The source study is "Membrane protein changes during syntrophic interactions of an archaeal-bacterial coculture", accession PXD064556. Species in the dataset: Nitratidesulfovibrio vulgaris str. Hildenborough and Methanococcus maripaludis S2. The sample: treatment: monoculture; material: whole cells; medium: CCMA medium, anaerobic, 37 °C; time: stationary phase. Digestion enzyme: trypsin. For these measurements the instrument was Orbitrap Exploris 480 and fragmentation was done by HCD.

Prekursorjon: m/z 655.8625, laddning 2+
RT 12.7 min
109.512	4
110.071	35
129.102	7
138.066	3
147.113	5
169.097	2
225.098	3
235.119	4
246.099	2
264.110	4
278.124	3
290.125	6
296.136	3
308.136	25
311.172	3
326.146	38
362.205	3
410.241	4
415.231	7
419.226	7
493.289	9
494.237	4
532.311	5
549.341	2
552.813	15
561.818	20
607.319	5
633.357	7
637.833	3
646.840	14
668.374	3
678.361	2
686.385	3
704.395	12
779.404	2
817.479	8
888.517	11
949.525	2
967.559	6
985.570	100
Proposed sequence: TSHPAIATLGSQK
Reliability: 99%
Mods: none; Elemental formula: C56H95N17O19; Backbone bonds with an ion: 10 of 12; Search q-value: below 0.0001; Precursor neutral mass: 1309.710 Da; Residues whose order the peaks leave open: T1-S2, S11-Q12
Identified fragments:
109.512	4 (n/a)
110.071	35 (immonium H)
129.102	7 (y1-H2O)
138.066	3 (n/a)
147.113	5 (y1)
169.097	2 (int(PA))
225.098	3 (int(SH))
235.119	4 (int(HP))
246.099	2 (n/a)
264.110	4 (n/a)
278.124	3 (n/a)
290.125	6 (n/a)
296.136	3 (n/a)
308.136	25 (b3-H2O)
311.172	3 (n/a)
326.146	38 (b3)
362.205	3 (y3)
410.241	4 (n/a)
415.231	7 (n/a)
419.226	7 (y4)
493.289	9 (y10(2+))
494.237	4 (b5)
532.311	5 (y5)
549.341	2 (n/a)
552.813	15 (y11-H2O(2+))
561.818	20 (y11(2+))
607.319	5 (b6)
633.357	7 (y6)
637.833	3 (n/a)
646.840	14 (n/a)
668.374	3 (n/a)
678.361	2 (b7)
686.385	3 (y7-H2O)
704.395	12 (y7)
779.404	2 (b8)
817.479	8 (y8)
888.517	11 (y9)
949.525	2 (n/a)
967.559	6 (y10-H2O)
985.570	100 (y10)